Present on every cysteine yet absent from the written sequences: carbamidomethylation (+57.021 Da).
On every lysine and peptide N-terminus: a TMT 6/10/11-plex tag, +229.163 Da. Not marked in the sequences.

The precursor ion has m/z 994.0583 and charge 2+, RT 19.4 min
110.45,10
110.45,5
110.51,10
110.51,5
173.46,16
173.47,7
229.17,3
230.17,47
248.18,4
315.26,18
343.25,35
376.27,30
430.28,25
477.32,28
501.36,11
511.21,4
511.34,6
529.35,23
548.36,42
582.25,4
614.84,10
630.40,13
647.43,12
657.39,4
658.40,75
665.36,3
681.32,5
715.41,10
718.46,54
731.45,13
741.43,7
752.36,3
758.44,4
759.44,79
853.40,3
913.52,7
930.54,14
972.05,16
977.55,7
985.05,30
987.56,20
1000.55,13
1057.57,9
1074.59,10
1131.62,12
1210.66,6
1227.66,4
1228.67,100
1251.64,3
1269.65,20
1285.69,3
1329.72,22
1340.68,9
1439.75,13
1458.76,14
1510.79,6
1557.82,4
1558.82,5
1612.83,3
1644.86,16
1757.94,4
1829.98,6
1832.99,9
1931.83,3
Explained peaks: 376.27 y1, 477.32 y2, 548.36 y3, 647.43 y4, 718.46 y5, 930.54 y7, 987.56 y8, 1074.59 y9, 1131.62 y10, 1228.67 y11, 614.84 y11^2, 1329.72 y12, 665.36 y12^2, 1458.76 y13, 1557.82 y14, 1644.86 y15, 343.25 b1, 430.28 b2, 529.35 b3, 658.40 b4, 759.44 b5, 913.52 b7, 1000.55 b8, 1057.57 b9, 1269.65 b11, 1340.68 b12, 1439.75 b13, 1510.79 b14, 630.40 y4-NH3, 1210.66 y11-H2O, 511.34 b3-H2O, 741.43 b5-H2O, 1251.64 b11-H2O, 315.26 a1, 501.36 a3, 731.45 a5, 985.05 parent-H2O^2, 511.21 internal PGSGPD, 230.17 cleaved tag, 1558.82 y14+i
Sequence: ISVETPGSGPDAVATK
Reliability: firm
PTMs: only the fixed ones
Formula: C81[13C]8H149N19[15N]2O29
Mass error: -0.9 ppm
Bonds covered: 14 of 15
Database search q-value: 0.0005
Taxon: Chaetomium thermophilum
Measured neutral mass: 1986.102 Da

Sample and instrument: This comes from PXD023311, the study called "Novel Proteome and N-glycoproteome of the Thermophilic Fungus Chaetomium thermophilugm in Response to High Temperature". Species of origin: Thermochaetoides thermophila. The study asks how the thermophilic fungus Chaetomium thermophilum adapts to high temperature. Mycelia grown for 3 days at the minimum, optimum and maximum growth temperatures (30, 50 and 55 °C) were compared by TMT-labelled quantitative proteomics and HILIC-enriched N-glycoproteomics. Sample details: strain: CGMCC 3.17990; material: mycelium; medium: CCM medium; time: 3 days growth; temperature: 30, 50 and 55 °C mixed in one TMT set; fraction: 16. For digestion, trypsin was used. These are HCD spectra acquired on Q Exactive Plus.